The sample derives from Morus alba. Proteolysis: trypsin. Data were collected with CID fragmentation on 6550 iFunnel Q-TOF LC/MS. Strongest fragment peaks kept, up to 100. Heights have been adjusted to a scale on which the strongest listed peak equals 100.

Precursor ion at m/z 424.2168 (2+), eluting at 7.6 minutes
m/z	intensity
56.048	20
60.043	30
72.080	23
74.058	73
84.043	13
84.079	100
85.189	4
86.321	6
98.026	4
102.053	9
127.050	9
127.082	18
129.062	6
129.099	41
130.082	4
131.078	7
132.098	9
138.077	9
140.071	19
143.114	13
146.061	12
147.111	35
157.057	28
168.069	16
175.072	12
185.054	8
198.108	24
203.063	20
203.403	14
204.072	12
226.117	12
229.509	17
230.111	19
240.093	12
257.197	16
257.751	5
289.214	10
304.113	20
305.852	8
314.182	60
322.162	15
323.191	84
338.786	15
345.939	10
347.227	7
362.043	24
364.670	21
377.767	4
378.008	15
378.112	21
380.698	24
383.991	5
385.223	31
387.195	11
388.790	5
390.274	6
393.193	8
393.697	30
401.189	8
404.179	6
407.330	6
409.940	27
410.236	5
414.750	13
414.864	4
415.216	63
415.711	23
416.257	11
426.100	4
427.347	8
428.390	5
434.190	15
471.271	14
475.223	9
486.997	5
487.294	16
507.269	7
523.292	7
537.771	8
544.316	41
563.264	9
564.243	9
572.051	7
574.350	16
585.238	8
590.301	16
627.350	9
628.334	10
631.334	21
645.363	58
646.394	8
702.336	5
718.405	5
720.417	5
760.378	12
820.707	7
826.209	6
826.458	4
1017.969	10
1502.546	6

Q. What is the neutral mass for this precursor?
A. Taking the proton mass 1.00728 off the m/z and then multiplying by 2 gives 846.419 Da.

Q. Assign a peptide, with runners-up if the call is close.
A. SDTGAQIR
Certainty: almost certain, 98%

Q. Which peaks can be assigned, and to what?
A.
y(3)	416.257
y(4)	487.294
y(5)	544.316
y(6)	645.363
y(7)	760.378
y(7)++	380.698
b(2)	203.063
b(3)	304.113
y(6)-H2O	627.350
y(6)-NH3	628.334
y(6)-H2O++	314.182
b(2)-H2O	185.054
a(1)	60.043
a(2)	175.072
TGA internal	230.111
immonium T	74.058
immonium Q-NH3	84.043

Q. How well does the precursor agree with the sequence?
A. The calculated value is m/z 424.2170, and the resulting error is -0.6 ppm.

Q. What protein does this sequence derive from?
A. KH domain-containing protein (L484_013579, W9QPS3, Morus notabilis), residues 166 to 173.